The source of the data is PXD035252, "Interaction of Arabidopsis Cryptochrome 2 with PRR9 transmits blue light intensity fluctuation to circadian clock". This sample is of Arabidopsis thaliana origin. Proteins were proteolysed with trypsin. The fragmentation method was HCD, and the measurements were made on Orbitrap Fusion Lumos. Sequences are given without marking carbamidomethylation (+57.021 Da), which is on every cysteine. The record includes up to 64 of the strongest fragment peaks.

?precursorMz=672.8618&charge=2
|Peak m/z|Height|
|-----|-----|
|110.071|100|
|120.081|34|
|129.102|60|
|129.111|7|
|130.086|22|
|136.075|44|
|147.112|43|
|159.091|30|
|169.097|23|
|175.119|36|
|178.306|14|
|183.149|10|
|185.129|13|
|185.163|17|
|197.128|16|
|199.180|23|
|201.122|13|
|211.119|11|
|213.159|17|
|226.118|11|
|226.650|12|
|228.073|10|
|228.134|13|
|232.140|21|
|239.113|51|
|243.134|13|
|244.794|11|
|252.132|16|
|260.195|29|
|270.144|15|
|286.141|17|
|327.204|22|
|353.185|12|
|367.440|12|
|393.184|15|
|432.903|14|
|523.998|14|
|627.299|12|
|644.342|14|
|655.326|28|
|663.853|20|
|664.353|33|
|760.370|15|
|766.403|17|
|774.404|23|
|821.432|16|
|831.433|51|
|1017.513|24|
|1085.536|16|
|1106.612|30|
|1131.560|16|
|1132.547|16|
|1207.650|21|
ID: HTATLLEFGDIK 0.99
Molecular formula: C61H97N15O19
Cleavages seen: 6 of 11
Measured neutral mass: 1343.709 Da
Stretches of unproven order: A3-L5, L6-E7, F8-D10
Fragment assignments: 110.071: Imm-H, 120.081: Imm-F, 129.102: y1-H2O, 130.086: y1-NH3, 147.112: y1, 211.119: a2, 239.113: b2, 260.195: y2, 286.141: internal-GDI, 393.184: b4-H2O, 663.853: parent-H2O++, 664.353: parent-NH3++, 766.403: b7, 821.432: y7, 1085.536: b10, 1106.612: y10, 1207.650: y11